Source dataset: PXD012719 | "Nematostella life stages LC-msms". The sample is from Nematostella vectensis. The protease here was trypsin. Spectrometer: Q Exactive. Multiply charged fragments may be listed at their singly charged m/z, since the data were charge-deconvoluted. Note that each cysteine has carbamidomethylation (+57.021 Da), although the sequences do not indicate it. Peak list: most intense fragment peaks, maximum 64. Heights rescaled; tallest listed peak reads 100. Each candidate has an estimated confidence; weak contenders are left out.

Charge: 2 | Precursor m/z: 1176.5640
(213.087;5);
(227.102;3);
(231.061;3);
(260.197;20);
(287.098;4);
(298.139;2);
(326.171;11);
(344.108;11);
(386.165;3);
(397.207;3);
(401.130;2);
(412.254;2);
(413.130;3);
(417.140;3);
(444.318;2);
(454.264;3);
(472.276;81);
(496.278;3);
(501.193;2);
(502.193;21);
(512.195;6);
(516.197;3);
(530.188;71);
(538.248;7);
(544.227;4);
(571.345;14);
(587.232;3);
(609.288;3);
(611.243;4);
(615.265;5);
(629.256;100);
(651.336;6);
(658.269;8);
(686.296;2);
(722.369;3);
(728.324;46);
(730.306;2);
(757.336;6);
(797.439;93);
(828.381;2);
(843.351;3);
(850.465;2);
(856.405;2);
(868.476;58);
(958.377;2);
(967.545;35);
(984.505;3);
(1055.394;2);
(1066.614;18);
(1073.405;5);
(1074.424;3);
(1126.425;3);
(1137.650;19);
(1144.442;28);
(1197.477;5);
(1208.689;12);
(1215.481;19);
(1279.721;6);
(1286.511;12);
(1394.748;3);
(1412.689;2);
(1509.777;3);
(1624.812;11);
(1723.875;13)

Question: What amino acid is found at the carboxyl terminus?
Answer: The residue is lysine (K).

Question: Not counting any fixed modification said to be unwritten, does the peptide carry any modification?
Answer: Modified: yes (acetylation on the N-terminus).

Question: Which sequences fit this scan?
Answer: [Acetyl]-ADDWVVDDDAAAVVAPEVPDIK [99%]

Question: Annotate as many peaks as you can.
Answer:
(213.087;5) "internal-PD";
(227.102;3) "internal-PE";
(231.061;3) "internal-DD";
(260.197;20) "y2";
(287.098;4) "?";
(298.139;2) "internal-APE";
(326.171;11) "internal-PEV";
(344.108;11) "b3";
(386.165;3) "?";
(397.207;3) "internal-VAPE";
(401.130;2) "?";
(412.254;2) "?";
(413.130;3) "?";
(417.140;3) "internal-DDW";
(444.318;2) "?";
(454.264;3) "y4-H2O";
(472.276;81) "y4";
(496.278;3) "?";
(501.193;2) "?";
(502.193;21) "a4";
(512.195;6) "?";
(516.197;3) "?";
(530.188;71) "b4";
(538.248;7) "internal-PEVPD";
(544.227;4) "?";
(571.345;14) "y5";
(587.232;3) "?";
(609.288;3) "?";
(611.243;4) "b5-H2O";
(615.265;5) "?";
(629.256;100) "b5";
(651.336;6) "internal-PEVPDI";
(658.269;8) "?";
(686.296;2) "?";
(722.369;3) "?";
(728.324;46) "b6";
(730.306;2) "?";
(757.336;6) "?";
(797.439;93) "y7";
(828.381;2) "?";
(843.351;3) "b7";
(850.465;2) "y8-H2O";
(856.405;2) "?";
(868.476;58) "y8";
(958.377;2) "b8";
(967.545;35) "y9";
(984.505;3) "?";
(1055.394;2) "b9-H2O";
(1066.614;18) "y10";
(1073.405;5) "b9";
(1074.424;3) "?";
(1126.425;3) "b10-H2O";
(1137.650;19) "y11";
(1144.442;28) "b10";
(1197.477;5) "b11-H2O";
(1208.689;12) "y12";
(1215.481;19) "b11";
(1279.721;6) "y13";
(1286.511;12) "b12";
(1394.748;3) "y14";
(1412.689;2) "?";
(1509.777;3) "y15";
(1624.812;11) "y16";
(1723.875;13) "y17"

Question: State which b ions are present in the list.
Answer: b3, b4, b5, b6, b7, b8, b9, b10, b11 and b12.